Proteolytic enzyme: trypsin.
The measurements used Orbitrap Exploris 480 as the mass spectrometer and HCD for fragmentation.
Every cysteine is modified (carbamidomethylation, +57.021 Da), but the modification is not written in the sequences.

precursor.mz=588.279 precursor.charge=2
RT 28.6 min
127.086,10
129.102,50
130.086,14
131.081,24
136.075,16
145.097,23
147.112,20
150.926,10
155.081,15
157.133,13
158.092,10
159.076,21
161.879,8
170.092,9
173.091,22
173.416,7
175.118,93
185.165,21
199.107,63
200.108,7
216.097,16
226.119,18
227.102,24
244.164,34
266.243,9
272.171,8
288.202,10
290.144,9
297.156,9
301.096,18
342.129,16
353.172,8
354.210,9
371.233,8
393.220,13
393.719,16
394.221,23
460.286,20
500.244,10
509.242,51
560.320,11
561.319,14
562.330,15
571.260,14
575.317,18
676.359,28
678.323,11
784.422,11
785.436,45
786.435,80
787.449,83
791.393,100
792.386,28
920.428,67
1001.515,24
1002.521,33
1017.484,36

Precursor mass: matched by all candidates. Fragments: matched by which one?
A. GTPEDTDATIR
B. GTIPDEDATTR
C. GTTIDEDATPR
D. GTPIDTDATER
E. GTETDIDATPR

A, GTPEDTDATIR. Counting the matched b and y ions gives 10 for A, 4 for B, 5 for C, 5 for D and 5 for E.

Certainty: firm
Annotated peaks: y1 = 175.12 | y2 = 288.20 | y4 = 460.29 | y5 = 575.32 | y6 = 676.36 | y7 = 791.39 | y8 = 920.43 | y9 = 1017.48 | y9^2 = 509.24 | b2 = 159.08 | y1-17 = 158.09 | y9-18^2 = 500.24 | a2 = 131.08 | int PED = 342.13